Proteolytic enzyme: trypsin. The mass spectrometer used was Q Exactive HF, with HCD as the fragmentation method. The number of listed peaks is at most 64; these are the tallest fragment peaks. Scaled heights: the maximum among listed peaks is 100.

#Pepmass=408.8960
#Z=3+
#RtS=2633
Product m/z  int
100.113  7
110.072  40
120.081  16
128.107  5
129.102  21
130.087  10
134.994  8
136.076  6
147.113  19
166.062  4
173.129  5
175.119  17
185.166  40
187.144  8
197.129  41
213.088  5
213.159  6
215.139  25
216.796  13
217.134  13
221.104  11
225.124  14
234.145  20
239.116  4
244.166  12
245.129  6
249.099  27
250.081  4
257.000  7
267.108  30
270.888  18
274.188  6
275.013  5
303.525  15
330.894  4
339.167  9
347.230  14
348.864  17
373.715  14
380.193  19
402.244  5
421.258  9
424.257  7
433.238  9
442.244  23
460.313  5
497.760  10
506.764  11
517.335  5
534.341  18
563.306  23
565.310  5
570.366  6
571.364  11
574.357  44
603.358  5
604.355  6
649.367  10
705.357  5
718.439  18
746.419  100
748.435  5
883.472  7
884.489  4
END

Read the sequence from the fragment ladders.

For the precursor at m/z 408.8960 in charge state 3+, the neutral mass is 1223.666 Da.

The y series goes from the C-terminus, and its starting value is water plus a proton (19.018):
y1 175.119: +156.101 = R
y2 274.188: +99.069 = V
y3 421.258: +147.070 = F
y4 534.341: +113.083 = L/I
y5 649.367: +115.026 = D
y6 746.419: +97.052 = P
y7 883.472: +137.053 = H
Remaining mass between the last y ion and MH+: 341.20 = an unread stretch

Partial sequence: [gap 341.20]HPDLFVR. Mass does not tell L from I, so L stands for either.

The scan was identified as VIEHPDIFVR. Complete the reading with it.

- VIE: calculated 341.195, observed 341.20
The whole peptide comes to 1223.666 Da, against 1223.666 measured.

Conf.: 99%
Fragment assignments: 110.072 imm H; 120.081 imm F; 175.119 y1; 185.166 a2; 213.159 b2; 274.188 y2; 373.715 y6++; 380.193 internal IEH; 421.258 y3; 433.238 y7-H2O++; 442.244 y7++; 497.760 y8-H2O++; 506.764 y8++; 534.341 y4; 563.306 y9++; 649.367 y5; 746.419 y6; 883.472 y7